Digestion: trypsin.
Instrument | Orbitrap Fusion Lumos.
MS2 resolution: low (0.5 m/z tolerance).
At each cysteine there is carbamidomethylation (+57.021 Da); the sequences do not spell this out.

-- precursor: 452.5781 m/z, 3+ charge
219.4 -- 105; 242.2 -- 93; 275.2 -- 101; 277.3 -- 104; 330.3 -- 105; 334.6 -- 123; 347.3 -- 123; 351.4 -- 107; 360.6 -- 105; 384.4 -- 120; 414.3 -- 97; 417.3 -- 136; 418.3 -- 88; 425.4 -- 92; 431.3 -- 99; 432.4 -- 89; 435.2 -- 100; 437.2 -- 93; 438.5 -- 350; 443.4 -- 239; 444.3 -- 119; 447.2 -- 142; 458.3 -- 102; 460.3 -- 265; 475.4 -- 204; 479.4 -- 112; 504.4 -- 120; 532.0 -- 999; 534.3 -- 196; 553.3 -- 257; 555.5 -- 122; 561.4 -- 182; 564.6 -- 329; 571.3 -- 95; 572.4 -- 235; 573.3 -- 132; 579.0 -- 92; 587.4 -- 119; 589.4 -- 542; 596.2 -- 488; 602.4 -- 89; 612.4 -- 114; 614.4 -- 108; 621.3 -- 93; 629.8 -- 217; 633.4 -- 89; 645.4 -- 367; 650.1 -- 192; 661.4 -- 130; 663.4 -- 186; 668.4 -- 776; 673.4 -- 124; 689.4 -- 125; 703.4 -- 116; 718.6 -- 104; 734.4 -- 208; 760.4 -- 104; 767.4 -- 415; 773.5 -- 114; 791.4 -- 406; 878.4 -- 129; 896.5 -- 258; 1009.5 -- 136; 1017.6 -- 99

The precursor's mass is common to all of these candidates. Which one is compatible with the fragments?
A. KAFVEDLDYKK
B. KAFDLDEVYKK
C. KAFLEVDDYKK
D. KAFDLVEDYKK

Option C, KAFLEVDDYKK.

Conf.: near certain, 99%
Annotation:
275.2 y2
334.6 y5++
347.3 b3
384.4 y6++
438.5 y3
460.3 b4
553.3 y4
579.0 y9++
589.4 b5
614.4 y10++
668.4 y5
767.4 y6
896.5 y7
1009.5 y8